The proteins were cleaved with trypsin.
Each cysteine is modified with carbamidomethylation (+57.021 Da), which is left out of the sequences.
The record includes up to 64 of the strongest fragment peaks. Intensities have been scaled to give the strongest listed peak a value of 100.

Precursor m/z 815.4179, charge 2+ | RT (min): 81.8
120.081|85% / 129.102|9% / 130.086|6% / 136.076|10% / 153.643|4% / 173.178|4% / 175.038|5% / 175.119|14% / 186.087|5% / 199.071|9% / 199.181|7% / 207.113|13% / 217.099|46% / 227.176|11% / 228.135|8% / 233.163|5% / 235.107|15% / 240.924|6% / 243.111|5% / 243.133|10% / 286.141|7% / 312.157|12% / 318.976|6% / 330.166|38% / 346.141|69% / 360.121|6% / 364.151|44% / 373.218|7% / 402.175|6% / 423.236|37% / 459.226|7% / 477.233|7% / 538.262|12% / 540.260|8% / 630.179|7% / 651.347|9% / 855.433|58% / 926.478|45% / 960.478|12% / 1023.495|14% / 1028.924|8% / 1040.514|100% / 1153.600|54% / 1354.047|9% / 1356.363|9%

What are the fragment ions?
175.119	y1
423.236	y3
538.262	y4
651.347	y5
855.433	y7
926.478	y8
1040.514	y9
1153.600	y10
235.107	b2
364.151	b3
477.233	b4
1023.495	y9-NH3
217.099	b2-H2O
346.141	b3-H2O
459.226	b4-H2O
207.113	a2
186.087	internal NA
199.181	internal LL-CO
227.176	internal LL
228.135	internal LN
243.111	internal NAG
243.133	internal EL
312.157	internal SEL-H2O
330.166	internal SEL
120.081	immonium F

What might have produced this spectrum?
FSELLNAGFIDTFR 99%

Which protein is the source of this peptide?
Exodeoxyribonuclease III (xth, A0AB74KKX4, Helicobacter pylori), residues 190 to 203; number of other genes with the same peptide: 21.

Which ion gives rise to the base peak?
m/z 1040.514 is identified as y9, representing the last 9 residues (NAGFIDTFR), charge 1+.